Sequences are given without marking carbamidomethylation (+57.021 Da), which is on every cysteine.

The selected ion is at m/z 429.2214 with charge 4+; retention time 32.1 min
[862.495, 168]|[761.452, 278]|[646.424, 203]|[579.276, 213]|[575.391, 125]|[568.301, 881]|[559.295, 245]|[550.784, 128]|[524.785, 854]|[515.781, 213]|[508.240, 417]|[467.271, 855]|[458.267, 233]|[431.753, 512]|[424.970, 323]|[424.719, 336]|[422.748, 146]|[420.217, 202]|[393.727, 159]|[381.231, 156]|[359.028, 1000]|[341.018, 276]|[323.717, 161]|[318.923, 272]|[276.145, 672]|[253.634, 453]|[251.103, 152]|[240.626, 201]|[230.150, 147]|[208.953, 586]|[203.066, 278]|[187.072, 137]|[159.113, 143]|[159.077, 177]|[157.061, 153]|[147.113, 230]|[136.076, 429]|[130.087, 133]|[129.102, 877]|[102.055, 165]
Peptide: TKDYASDATDAAKKTK
Assignment confidence: almost certain, 99%
Alternative assignments: none
Modifications: none
Formula: C72H120N20O28
Calculated mass: 1712.8581 Da
Mass error: -0.9 ppm
Backbone bonds with an ion: 10 of 15
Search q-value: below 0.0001
Labelled peaks:
mz,ion
129.10,y1-H2O
130.09,y1-NH3
136.08,imm(Y)
147.11,y1
159.08,int AS
187.07,int DA
203.07,int SD
230.15,b2
323.72,y6 2+
381.23,y7 2+
422.75,y8-H2O 2+
424.72,parent-H2O 4+
424.97,parent-H2O 4+ iso1
431.75,y8 2+
458.27,y9-H2O 2+
467.27,y9 2+
508.24,b4
515.78,y10-H2O 2+
524.79,y10 2+
559.30,y11-H2O 2+
568.30,y11 2+
575.39,y5
579.28,b5
646.42,y6
761.45,y7
862.50,y8

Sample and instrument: Protease: trypsin. Which instrument and fragmentation? Orbitrap Exploris 480 and HCD.